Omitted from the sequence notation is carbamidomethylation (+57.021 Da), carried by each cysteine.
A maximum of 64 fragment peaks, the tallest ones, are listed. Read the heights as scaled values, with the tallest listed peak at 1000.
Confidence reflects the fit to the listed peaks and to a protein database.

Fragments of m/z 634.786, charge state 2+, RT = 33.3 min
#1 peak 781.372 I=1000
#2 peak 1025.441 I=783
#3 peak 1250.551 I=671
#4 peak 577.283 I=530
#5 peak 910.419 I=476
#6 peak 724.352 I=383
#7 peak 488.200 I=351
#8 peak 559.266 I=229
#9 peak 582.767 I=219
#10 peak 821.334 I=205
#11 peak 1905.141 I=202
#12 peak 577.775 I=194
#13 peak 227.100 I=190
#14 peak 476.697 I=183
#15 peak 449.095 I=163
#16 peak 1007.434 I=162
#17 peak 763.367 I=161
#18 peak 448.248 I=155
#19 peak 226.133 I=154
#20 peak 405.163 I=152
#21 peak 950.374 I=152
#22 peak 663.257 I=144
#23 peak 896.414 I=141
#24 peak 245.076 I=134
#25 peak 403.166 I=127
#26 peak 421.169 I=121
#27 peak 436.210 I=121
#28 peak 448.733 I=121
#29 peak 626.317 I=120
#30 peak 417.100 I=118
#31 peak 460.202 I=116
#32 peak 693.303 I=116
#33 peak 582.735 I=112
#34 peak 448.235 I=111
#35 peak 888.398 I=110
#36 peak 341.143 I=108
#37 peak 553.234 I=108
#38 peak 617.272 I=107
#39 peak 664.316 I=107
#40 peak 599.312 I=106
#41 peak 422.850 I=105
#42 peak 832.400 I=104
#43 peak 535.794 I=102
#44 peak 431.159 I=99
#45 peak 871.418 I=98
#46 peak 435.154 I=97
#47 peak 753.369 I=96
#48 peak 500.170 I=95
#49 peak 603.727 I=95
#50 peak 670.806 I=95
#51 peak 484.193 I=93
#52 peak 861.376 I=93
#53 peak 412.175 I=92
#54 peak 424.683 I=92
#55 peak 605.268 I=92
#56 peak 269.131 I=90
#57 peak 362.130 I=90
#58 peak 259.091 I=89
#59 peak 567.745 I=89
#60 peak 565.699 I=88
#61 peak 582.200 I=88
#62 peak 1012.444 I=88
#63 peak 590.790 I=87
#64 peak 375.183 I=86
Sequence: DKDEGFEEATK (very high, 99%)
Chemical formula: C53H81N13O23
Share of listed intensity explained: 43%
Neutral mass: 1267.557 Da
Order taken from the database: D1-K2, A9-K11
What each peak is: b2-NH3 at 227.10 | internal DE at 245.08 | internal EE at 259.09 | b3-H2O at 341.14 | a4 at 460.20 | b4 at 488.20 | y5 at 577.28 | y6 at 724.35 | y7-H2O at 763.37 | y7 at 781.37 | b7 at 821.33 | y8 at 910.42 | b8 at 950.37 | y9-H2O at 1007.43 | y9 at 1025.44

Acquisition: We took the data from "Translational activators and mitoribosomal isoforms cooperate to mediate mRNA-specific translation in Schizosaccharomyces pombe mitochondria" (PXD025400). Organism(s): Schizosaccharomyces pombe 927. Recorded for this sample: material: mitochondria; extract: anti-cMyc immunoprecipitate. Peptides were generated by digestion with trypsin. Data acquired on timsTOF Pro.